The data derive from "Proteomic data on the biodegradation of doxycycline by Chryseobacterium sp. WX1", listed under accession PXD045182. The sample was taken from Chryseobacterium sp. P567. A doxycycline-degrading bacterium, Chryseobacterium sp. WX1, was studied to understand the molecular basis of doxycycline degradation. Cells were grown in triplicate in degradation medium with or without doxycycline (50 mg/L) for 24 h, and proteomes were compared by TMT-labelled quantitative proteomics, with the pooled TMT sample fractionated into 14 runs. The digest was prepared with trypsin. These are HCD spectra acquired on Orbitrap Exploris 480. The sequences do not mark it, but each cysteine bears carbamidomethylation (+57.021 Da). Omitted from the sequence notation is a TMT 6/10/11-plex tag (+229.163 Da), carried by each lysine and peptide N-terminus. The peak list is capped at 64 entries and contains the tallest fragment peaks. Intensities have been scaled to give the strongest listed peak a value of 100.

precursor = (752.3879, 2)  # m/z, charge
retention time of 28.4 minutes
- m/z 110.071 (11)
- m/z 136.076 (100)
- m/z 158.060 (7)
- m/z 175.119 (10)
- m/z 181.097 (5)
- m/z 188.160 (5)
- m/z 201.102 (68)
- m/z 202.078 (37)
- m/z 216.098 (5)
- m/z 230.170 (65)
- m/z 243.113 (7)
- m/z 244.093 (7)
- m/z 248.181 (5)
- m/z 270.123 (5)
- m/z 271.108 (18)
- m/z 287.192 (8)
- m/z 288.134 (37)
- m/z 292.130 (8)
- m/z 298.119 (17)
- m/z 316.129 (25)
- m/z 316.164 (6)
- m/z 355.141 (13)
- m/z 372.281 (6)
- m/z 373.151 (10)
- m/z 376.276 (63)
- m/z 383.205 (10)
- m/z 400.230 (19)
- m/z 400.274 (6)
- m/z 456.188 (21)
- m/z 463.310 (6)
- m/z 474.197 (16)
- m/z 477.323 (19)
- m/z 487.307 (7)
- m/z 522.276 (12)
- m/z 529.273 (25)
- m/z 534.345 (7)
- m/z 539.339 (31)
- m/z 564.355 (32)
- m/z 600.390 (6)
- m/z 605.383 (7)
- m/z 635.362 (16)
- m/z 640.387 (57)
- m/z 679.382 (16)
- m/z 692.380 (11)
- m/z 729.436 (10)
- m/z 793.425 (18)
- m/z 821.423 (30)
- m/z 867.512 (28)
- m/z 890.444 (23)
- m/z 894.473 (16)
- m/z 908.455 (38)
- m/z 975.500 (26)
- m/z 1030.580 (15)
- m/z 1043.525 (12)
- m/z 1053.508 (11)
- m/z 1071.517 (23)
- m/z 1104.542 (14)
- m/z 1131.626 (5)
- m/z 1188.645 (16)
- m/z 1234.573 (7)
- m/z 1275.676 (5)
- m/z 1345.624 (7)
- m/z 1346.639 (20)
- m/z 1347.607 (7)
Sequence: GISLEMDEPQR (confidence 90%)
Modified residues: only the fixed ones | Precursor mass error: +0.7 ppm | Explained intensity: 18% | Cleavages seen: 8 of 10 | Protein: Carboxypeptidase Q (EU348_21255, A0A411DT83) | Position in protein: 358-368 | Measured neutral mass: 1502.761 Da
Peak labels:
- m/z 110.071 (11) [?]
- m/z 136.076 (100) [?]
- m/z 158.060 (7) [?]
- m/z 175.119 (10) [y1]
- m/z 181.097 (5) [?]
- m/z 188.160 (5) [?]
- m/z 201.102 (68) [?]
- m/z 202.078 (37) [?]
- m/z 216.098 (5) [?]
- m/z 230.170 (65) [tag ion]
- m/z 243.113 (7) [?]
- m/z 244.093 (7) [?]
- m/z 248.181 (5) [?]
- m/z 270.123 (5) [?]
- m/z 271.108 (18) [?]
- m/z 287.192 (8) [b1]
- m/z 288.134 (37) [?]
- m/z 292.130 (8) [?]
- m/z 298.119 (17) [?]
- m/z 316.129 (25) [?]
- m/z 316.164 (6) [?]
- m/z 355.141 (13) [?]
- m/z 372.281 (6) [a2]
- m/z 373.151 (10) [?]
- m/z 376.276 (63) [?]
- m/z 383.205 (10) [y3-NH3]
- m/z 400.230 (19) [y3]
- m/z 400.274 (6) [b2]
- m/z 456.188 (21) [?]
- m/z 463.310 (6) [?]
- m/z 474.197 (16) [?]
- m/z 477.323 (19) [?]
- m/z 487.307 (7) [b3]
- m/z 522.276 (12) [?]
- m/z 529.273 (25) [y4]
- m/z 534.345 (7) [?]
- m/z 539.339 (31) [?]
- m/z 564.355 (32) [?]
- m/z 600.390 (6) [b4]
- m/z 605.383 (7) [?]
- m/z 635.362 (16) [?]
- m/z 640.387 (57) [?]
- m/z 679.382 (16) [?]
- m/z 692.380 (11) [?]
- m/z 729.436 (10) [b5]
- m/z 793.425 (18) [?]
- m/z 821.423 (30) [?]
- m/z 867.512 (28) [?]
- m/z 890.444 (23) [?]
- m/z 894.473 (16) [?]
- m/z 908.455 (38) [?]
- m/z 975.500 (26) [b7]
- m/z 1030.580 (15) [?]
- m/z 1043.525 (12) [?]
- m/z 1053.508 (11) [?]
- m/z 1071.517 (23) [?]
- m/z 1104.542 (14) [b8]
- m/z 1131.626 (5) [?]
- m/z 1188.645 (16) [?]
- m/z 1234.573 (7) [?]
- m/z 1275.676 (5) [?]
- m/z 1345.624 (7) [?]
- m/z 1346.639 (20) [?]
- m/z 1347.607 (7) [?]